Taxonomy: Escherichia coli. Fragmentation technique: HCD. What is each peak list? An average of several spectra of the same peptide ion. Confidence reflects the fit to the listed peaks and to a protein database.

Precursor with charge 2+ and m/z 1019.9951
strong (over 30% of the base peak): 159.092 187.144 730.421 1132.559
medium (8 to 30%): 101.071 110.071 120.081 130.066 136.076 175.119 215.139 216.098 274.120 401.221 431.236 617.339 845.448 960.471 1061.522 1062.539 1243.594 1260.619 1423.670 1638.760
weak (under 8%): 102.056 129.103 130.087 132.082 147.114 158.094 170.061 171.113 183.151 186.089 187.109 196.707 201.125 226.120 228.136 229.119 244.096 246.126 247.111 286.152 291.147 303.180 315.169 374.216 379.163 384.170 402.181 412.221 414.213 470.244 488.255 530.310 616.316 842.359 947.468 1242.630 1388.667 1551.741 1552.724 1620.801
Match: TLWSQYQATDDISVGAGAR 0.99
Molecular formula: C88H135N25O31
Share of listed intensity explained: 84%
Bond coverage: 16 of 18
Source protein: Catecholate siderophore receptor Fiu (fiu, P75780)
Organism: Escherichia coli
Fragment assignments:
* 101.071 = immonium Q
* 136.076 = immonium Y
* 158.094 = y1-17
* 159.092 = immonium W
* 175.119 = y1
* 186.089 = internal GAG
* 187.109 = internal SV
* 187.144 = a2
* 201.125 = internal IS
* 215.139 = b2
* 216.098 = internal SQ
* 228.136 = internal VGA
* 229.119 = internal DI
* 246.126 = internal WS-28
* 274.120 = internal WS
* 286.152 = y3-17
* 303.180 = y3
* 315.169 = internal SVGA
* 374.216 = y4
* 379.163 = internal SQY
* 384.170 = internal WSQ-18
* 401.221 = b3
* 402.181 = internal WSQ
* 414.213 = y5-17
* 431.236 = y5
* 470.244 = b4-18
* 488.255 = b4
* 530.310 = y6
* 616.316 = b5
* 617.339 = y7
* 730.421 = y8
* 845.448 = y9
* 960.471 = y10
* 1061.522 = y11
* 1062.539 = y11 M+1
* 1132.559 = y12
* 1243.594 = y13-17
* 1260.619 = y13
* 1423.670 = y14
* 1551.741 = y15
* 1552.724 = y15 M+1
* 1638.760 = y16